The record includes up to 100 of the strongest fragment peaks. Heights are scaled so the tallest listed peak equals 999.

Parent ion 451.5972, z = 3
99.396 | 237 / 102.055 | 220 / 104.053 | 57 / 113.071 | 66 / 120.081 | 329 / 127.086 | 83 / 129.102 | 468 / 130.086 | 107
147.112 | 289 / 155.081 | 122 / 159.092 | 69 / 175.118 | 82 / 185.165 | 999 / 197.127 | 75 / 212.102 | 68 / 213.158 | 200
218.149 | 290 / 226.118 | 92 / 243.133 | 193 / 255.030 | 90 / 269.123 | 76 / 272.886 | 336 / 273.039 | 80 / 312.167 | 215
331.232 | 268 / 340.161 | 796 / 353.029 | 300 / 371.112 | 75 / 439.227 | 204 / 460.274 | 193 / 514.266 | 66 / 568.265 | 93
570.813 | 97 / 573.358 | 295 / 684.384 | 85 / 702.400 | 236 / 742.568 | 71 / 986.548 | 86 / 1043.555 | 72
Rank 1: LVPGGGAVEIELAK 99%
Chemical formula: C61H105N15O19 | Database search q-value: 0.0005 | Order not fixed by the main ion series: L1-V2, P3-G4, G5-V8
Labelled peaks: 185.17: a2, 340.16: int PGGGA, 129.10: y1-H2O, 573.36: y5, 218.15: y2, 147.11: y1, 331.23: y3, 702.40: y6, 102.06: immonium E, 439.23: int PGGGAV, 213.16: b2, 243.13: int EI, 460.27: y4, 155.08: int PG, 130.09: y1-NH3, 570.81: y12++, 986.55: y10, 684.38: y6-H2O, 127.09: int PG-CO, 269.12: int PGGG, 197.13: int VP, 212.10: int PGG

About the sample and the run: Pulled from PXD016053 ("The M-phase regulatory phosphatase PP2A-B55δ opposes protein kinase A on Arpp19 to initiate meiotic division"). This one is from Xenopus laevis. The digesting enzyme was trypsin. Recorded on Q Exactive Plus.